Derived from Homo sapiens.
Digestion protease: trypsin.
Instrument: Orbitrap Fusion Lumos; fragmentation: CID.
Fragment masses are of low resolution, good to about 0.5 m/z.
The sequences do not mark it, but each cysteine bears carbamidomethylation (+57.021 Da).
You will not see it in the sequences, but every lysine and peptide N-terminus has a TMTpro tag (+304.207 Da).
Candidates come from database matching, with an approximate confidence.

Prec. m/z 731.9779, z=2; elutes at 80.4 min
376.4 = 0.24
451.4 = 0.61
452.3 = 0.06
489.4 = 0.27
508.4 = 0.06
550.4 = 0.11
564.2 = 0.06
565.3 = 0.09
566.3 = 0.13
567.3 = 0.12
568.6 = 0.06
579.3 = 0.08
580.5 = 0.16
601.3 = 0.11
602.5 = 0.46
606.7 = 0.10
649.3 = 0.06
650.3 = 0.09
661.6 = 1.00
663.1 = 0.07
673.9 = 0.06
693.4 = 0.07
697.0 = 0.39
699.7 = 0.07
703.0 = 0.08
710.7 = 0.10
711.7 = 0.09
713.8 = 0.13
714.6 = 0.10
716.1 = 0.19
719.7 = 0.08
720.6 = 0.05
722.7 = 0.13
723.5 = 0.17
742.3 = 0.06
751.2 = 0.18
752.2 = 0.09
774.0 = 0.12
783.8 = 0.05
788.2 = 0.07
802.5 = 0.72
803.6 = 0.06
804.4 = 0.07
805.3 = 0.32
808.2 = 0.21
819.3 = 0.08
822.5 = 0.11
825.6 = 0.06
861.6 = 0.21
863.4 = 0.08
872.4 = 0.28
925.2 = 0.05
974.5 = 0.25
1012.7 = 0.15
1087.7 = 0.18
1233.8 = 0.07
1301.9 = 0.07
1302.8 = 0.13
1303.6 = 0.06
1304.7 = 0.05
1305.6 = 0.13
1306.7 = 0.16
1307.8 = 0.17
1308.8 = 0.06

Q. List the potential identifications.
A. ALLEAPLK (very high, 99%)

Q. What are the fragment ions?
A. 661.6 [y3]; 802.5 [b5]; 451.4 [y1]; 602.5 [b3]; 489.4 [b2]; 376.4 [b1]; 861.6 [y5]; 1087.7 [y7]; 1012.7 [b7]; 803.6 [b5 13C]; 452.3 [y1 13C]

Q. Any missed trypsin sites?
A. It has none.